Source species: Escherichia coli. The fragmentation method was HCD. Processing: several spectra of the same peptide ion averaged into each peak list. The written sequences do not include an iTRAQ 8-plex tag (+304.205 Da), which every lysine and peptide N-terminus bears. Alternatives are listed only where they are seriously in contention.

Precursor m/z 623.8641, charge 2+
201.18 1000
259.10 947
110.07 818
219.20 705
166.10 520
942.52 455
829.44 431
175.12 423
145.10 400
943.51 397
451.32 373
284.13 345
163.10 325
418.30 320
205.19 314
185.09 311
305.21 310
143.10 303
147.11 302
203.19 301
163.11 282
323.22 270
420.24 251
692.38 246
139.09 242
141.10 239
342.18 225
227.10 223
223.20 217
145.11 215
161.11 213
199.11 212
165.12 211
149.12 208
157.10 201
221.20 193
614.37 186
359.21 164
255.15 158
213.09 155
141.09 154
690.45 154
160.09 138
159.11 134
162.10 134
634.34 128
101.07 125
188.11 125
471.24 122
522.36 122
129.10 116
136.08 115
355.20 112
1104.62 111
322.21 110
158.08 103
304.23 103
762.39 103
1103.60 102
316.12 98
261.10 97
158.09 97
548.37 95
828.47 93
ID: LHGYLPSR, 0.99
Molecular formula: C50[13C]7H91N16[15N]O14; Share of listed intensity explained: 19%; Bonds covered: 4 of 7; Organism: Escherichia coli; Residues whose order the peaks leave open: G3-L5, P6-S7
Matched peaks:
201.18 1000 = unassigned
259.10 947 = unassigned
110.07 818 = immonium H
219.20 705 = unassigned
166.10 520 = unassigned
942.52 455 = unassigned
829.44 431 = y7
175.12 423 = y1
145.10 400 = unassigned
943.51 397 = unassigned
451.32 373 = unassigned
284.13 345 = unassigned
163.10 325 = unassigned
418.30 320 = b1
205.19 314 = unassigned
185.09 311 = unassigned
305.21 310 = intact tag
143.10 303 = unassigned
147.11 302 = unassigned
203.19 301 = unassigned
163.11 282 = unassigned
323.22 270 = unassigned
420.24 251 = unassigned
692.38 246 = y6
139.09 242 = unassigned
141.10 239 = unassigned
342.18 225 = y3-NH3
227.10 223 = unassigned
223.20 217 = unassigned
145.11 215 = unassigned
161.11 213 = unassigned
199.11 212 = unassigned
165.12 211 = unassigned
149.12 208 = unassigned
157.10 201 = unassigned
221.20 193 = unassigned
614.37 186 = unassigned
359.21 164 = y3
255.15 158 = unassigned
213.09 155 = unassigned
141.09 154 = unassigned
690.45 154 = unassigned
160.09 138 = unassigned
159.11 134 = unassigned
162.10 134 = unassigned
634.34 128 = unassigned
101.07 125 = unassigned
188.11 125 = unassigned
471.24 122 = unassigned
522.36 122 = unassigned
129.10 116 = unassigned
136.08 115 = immonium Y
355.20 112 = unassigned
1104.62 111 = unassigned
322.21 110 = unassigned
158.08 103 = unassigned
304.23 103 = unassigned
762.39 103 = unassigned
1103.60 102 = unassigned
316.12 98 = unassigned
261.10 97 = unassigned
158.09 97 = y1-NH3
548.37 95 = unassigned
828.47 93 = unassigned